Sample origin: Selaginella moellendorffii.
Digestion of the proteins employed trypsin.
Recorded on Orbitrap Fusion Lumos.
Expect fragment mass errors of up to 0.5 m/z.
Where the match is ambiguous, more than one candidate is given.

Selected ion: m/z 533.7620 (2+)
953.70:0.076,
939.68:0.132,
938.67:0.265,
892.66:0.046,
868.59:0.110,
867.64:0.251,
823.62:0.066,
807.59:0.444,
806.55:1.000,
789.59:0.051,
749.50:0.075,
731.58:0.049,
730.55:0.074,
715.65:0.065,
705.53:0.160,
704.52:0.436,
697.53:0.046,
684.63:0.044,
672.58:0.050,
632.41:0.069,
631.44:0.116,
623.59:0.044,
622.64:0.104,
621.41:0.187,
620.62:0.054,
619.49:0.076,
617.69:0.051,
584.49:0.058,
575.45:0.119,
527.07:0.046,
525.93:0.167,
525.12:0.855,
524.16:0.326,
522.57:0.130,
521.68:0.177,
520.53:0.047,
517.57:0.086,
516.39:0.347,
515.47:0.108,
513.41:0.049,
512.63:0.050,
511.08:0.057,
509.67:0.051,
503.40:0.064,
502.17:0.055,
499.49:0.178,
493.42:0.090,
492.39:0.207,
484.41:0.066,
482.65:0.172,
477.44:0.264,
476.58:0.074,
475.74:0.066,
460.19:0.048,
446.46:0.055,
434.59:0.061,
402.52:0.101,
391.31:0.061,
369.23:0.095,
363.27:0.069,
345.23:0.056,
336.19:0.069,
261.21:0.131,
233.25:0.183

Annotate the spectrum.
y3 391.31
y4 492.39
y5 621.41
y7 806.55
y8 953.70
y8²⁺ 477.44
b2 261.21
b4 446.46
b5 575.45
b8 892.66
a2 233.25
precursor-H2O²⁺ 525.12
y4 isotope 493.42
y7 isotope 807.59

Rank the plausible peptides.
LFGQETTDR
Certainty: confident

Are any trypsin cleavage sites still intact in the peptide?
The peptide contains none.